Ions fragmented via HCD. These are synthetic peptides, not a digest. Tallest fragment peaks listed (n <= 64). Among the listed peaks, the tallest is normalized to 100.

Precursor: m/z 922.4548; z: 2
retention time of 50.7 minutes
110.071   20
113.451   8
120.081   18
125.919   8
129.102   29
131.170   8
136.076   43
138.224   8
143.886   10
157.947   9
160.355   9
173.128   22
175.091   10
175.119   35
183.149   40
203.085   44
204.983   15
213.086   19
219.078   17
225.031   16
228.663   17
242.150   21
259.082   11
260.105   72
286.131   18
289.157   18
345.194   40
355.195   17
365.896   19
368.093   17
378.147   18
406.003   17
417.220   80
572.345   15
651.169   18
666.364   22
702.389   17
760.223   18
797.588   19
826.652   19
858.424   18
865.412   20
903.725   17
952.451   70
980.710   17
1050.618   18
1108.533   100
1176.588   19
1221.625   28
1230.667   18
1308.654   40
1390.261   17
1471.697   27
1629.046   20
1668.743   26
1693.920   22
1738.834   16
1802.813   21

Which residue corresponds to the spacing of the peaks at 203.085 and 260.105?
gap=57.020; residue=glycine (G); residue mass=57.021

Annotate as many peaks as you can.
175.119  y1
289.157  y3
417.220  y4
865.412  y8
952.451  y9
1108.533  y11
1221.625  y12
1308.654  y13
1471.697  y14
203.085  b2
260.105  b3
175.091  a2
242.150  int. AGL
120.081  imm(F)
136.076  imm(Y)

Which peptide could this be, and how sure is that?
MAGLYSLGVSVFSDQGGR
Match confidence: very strong, 99%

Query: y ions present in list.
y1, y3, y4, y8, y9, y11, y12, y13 and y14.

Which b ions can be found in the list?
b2 and b3.

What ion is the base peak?
It is y11 at m/z 1108.533: the last 11 residues (GVSVFSDQGGR), charge 1+.